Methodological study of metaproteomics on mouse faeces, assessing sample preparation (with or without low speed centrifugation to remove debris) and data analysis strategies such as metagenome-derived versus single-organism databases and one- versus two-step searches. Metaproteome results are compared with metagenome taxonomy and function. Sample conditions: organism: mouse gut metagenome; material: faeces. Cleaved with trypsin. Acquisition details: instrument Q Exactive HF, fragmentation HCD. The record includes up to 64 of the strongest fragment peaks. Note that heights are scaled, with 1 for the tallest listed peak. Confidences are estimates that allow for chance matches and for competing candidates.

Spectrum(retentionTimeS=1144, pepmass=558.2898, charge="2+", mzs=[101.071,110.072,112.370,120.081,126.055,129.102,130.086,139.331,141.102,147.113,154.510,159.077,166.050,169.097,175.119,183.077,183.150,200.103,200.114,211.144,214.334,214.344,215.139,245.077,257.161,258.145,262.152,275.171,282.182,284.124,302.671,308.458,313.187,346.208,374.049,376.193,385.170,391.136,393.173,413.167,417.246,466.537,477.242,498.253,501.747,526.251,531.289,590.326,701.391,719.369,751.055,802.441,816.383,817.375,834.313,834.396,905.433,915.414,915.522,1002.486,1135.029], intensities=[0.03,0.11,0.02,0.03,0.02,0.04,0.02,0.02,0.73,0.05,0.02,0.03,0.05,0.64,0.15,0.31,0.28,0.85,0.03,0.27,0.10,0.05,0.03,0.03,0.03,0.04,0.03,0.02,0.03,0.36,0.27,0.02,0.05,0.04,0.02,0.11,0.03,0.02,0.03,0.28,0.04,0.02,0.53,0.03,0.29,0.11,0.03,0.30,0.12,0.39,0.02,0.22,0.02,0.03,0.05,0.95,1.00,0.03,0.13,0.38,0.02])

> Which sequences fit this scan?
IPADEITNSR
Confidence: high

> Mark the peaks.
int. PA-CO (141.10); int. PA (169.10); y1 (175.12); a2 (183.15); b2 (211.14); int. IT (215.14); int. DE (245.08); y2 (262.15); b3 (282.18); int. PAD (284.12); y3 (376.19); int. PADE (413.17); y4 (477.24); a5 (498.25); y9++ (501.75); b5 (526.25); y5 (590.33); y6 (719.37); y7-H2O (816.38); y7-NH3 (817.38); y7 (834.40); y8 (905.43); y9 (1002.49)

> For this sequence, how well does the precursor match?
Since the calculated m/z is 558.2882, the error works out to +2.9 ppm.

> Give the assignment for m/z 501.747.
m/z 501.747 corresponds to y9++, i.e. the last 9 residues (PADEITNSR), charge 2+.